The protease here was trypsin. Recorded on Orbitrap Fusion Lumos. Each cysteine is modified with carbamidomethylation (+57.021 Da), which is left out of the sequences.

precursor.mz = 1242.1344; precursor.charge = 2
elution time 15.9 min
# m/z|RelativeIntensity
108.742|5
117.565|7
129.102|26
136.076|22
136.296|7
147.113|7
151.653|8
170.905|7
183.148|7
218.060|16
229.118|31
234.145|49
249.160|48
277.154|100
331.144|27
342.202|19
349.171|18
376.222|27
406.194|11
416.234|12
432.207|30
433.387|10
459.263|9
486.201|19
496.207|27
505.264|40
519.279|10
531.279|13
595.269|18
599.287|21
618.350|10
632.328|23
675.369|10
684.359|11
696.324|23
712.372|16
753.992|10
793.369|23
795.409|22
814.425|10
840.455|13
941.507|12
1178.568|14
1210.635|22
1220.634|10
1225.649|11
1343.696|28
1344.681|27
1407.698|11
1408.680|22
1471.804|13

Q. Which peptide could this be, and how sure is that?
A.
1) YLVELGCIKPLCDLLTVM[Oxidation]DSK: 99%

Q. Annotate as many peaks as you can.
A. 147.113 y1, 234.145 y2, 349.171 y3, 496.207 y4, 595.269 y5, 696.324 y6, 1407.698 y12, 277.154 b2, 376.222 b3, 505.264 b4, 618.350 b5, 675.369 b6, 129.102 y1-H2O, 432.207 y4-CH4SO, 531.279 y5-CH4SO, 632.328 y6-CH4SO, 249.160 a2, 218.060 internal-GC, 229.118 internal-VE, 331.144 internal-LGC, 342.202 internal-LVE, 486.201 internal-PLCD, 599.287 internal-PLCDL, 712.372 internal-PLCDLL, 136.076 imm Y

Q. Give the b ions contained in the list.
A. b2, b3, b4, b5 and b6.

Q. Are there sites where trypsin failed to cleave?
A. None were missed.

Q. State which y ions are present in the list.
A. y1, y2, y3, y4, y5, y6 and y12.

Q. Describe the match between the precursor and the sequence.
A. Compared with the calculated m/z (1242.1333), the error amounts to +0.8 ppm.